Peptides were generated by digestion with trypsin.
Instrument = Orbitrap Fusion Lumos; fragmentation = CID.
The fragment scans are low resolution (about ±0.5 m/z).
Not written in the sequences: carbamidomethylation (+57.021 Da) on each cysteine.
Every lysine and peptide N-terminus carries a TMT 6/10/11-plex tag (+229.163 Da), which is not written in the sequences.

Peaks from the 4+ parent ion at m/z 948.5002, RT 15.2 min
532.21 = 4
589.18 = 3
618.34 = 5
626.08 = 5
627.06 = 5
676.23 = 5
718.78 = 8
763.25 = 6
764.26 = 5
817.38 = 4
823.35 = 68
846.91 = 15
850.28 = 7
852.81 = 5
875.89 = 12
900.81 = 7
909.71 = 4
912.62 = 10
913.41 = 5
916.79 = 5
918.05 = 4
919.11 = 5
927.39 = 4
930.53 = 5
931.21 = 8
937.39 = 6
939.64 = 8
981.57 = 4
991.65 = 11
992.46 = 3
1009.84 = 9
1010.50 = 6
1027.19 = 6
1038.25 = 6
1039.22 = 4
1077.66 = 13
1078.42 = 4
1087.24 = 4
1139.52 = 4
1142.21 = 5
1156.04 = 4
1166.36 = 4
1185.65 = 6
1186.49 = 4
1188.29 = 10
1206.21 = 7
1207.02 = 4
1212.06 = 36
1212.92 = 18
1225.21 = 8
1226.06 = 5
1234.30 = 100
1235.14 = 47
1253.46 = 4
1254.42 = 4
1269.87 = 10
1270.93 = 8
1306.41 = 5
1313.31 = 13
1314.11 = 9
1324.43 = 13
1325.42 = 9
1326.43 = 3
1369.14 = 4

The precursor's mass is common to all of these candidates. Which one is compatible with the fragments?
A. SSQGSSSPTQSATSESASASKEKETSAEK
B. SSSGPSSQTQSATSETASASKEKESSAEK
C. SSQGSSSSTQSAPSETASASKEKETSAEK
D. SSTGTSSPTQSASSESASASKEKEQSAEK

Candidate C.

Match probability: 99%
Fragment annotation: b3+ (532.21) | b4+ (589.18) | b5+ (676.23) | y14+++ (718.78) | b6+ (763.25) | y17+++ (823.35) | y18+++ (846.91) | b7+ (850.28) | y19+++ (875.89) | y10++ or y20-H2O+++ (912.62) | b8+ (937.39) | y12++ (991.65) | y14++ (1077.66) | y15++ (1142.21) | y16++ (1185.65) | y17-H2O++ (1225.21) | y17++ (1234.30) | b11+ (1253.46) | b11+ iso1 (1254.42) | y18++ (1269.87) | y19++ (1313.31) | b12+ (1324.43) | b12+ iso1 (1325.42)